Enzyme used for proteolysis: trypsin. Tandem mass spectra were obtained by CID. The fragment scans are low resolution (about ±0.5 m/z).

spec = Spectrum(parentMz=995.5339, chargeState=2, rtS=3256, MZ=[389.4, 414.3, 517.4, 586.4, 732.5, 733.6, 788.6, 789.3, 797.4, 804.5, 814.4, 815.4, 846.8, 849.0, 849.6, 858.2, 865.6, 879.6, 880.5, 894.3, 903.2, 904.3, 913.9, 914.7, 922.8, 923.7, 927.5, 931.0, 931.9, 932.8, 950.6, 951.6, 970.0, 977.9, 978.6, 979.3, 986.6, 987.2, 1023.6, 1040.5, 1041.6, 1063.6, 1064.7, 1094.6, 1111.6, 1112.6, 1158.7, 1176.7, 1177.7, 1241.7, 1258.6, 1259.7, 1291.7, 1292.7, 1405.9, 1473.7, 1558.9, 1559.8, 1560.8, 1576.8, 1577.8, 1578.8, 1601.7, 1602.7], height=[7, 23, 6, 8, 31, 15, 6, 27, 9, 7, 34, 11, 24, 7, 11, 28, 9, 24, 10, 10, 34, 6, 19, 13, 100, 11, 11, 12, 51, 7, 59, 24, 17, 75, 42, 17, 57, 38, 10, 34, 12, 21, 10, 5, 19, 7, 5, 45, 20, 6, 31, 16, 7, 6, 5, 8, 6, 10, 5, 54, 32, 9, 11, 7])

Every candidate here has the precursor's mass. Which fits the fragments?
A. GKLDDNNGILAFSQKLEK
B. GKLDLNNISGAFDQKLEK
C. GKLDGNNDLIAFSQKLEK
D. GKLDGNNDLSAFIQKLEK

Choice C (GKLDGNNDLIAFSQKLEK).

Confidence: 0.99
What each peak is: 389.4 = y3, 414.3 = b4, 517.4 = y4, 732.5 = y6, 733.6 = y6 isotope, 789.3 = y14++, 797.4 = b8-NH3, 814.4 = b8, 815.4 = b8 isotope, 846.8 = y15++, 849.0 = b16-H2O++, 858.2 = b16++, 879.6 = y7, 880.5 = y7 isotope, 903.2 = y16++, 927.5 = b9, 950.6 = y8, 951.6 = y8 isotope, 986.6 = p-H2O++, 1023.6 = b10-NH3, 1040.5 = b10, 1041.6 = b10 isotope, 1063.6 = y9, 1064.7 = y9 isotope, 1094.6 = b11-NH3, 1111.6 = b11, 1112.6 = b11 isotope, 1158.7 = y10-H2O, 1176.7 = y10, 1177.7 = y10 isotope, 1241.7 = b12-NH3, 1258.6 = b12, 1259.7 = b12 isotope, 1291.7 = y11, 1292.7 = y11 isotope, 1405.9 = y12, 1473.7 = b14, 1558.9 = y14-H2O, 1559.8 = y14-NH3, 1560.8 = y14-NH3 isotope, 1576.8 = y14, 1577.8 = y14 isotope, 1601.7 = b15, 1602.7 = b15 isotope